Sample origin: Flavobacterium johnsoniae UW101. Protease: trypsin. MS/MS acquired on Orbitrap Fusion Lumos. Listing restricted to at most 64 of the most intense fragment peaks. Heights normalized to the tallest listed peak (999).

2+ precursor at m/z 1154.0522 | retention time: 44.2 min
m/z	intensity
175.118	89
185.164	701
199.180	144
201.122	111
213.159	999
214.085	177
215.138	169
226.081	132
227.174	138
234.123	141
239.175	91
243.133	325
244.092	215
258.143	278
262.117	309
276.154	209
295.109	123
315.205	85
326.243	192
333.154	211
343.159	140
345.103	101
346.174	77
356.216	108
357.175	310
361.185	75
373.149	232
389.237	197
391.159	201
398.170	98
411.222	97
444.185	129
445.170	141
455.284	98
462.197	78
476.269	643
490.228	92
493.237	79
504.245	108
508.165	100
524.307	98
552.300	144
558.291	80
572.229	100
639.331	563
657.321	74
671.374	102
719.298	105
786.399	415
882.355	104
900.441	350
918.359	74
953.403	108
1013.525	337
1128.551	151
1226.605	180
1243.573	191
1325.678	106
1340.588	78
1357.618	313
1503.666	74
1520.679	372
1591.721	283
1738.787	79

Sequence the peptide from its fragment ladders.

Charge 2+ and m/z 1154.0522 put the neutral mass of the precursor at 2306.090 Da.

The y ladder begins at 19.018 (water plus a proton) and is read from the C-terminus:
y2 276.154: +257.136 = a gap that may be A + W, or E + K, or R + T (this step gives no order)
y3 389.237: +113.083 = L/I
y4 476.269: +87.032 = S
y5 639.331: +163.062 = Y
y6 786.399: +147.068 = F
y7 900.441: +114.042 = N
y8 1013.525: +113.084 = L/I
y9 1128.551: +115.026 = D
y10 1243.573: +115.022 = D
y11 1357.618: +114.045 = N
y12 1520.679: +163.061 = Y
y13 1591.721: +71.042 = A
y14 1738.787: +147.066 = F
From the end of the y ladder to the whole peptide (MH+): 568.31 = a gap, left open

From the N-terminus, the b series, with one proton (1.007) as its origin:
b2 213.159: +212.152 = a gap that may be L/I + V (this step gives no order)
b3 326.243: +113.084 = L/I
b4 455.284: +129.041 = E

Joining the ladders at b 455.284 and y 1738.787: 114.03 = N

Together the steps give [212.152 Da]LENFAYNDDLNFYSL[257.136 Da], with each open stretch written as its mass. Any L could be I.

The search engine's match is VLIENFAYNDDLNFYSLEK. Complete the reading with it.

212.152: VL, 212.152 by calculation
257.136: EK, 257.138 by calculation
Total: 2306.111 Da calculated, 2306.090 Da from the precursor.

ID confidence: almost certain, 99%
Explained peaks: 276.154 -> y2, 389.237 -> y3, 476.269 -> y4, 639.331 -> y5, 786.399 -> y6, 900.441 -> y7, 1013.525 -> y8, 1128.551 -> y9, 1243.573 -> y10, 1357.618 -> y11, 1520.679 -> y12, 1591.721 -> y13, 1738.787 -> y14, 213.159 -> b2, 326.243 -> b3, 455.284 -> b4, 258.143 -> y2-H2O, 1340.588 -> y11-NH3, 1503.666 -> y12-NH3, 552.300 -> b5-NH3, 185.164 -> a2, 199.180 -> int LI-CO, 201.122 -> int SL, 215.138 -> int IE-CO, 226.081 -> int EN-H2O, 227.174 -> int LI, 234.123 -> int NF-CO, 243.133 -> int IE, 244.092 -> int EN, 262.117 -> int NF, 333.154 -> int NFA, 343.159 -> int DLN, 345.103 -> int NDD, 356.216 -> int LIE, 357.175 -> int IEN, 373.149 -> int ENF-H2O, 391.159 -> int ENF, 398.170 -> int FYS, 462.197 -> int ENFA, 490.228 -> int DLNF, 504.245 -> int IENF, 508.165 -> int YNDD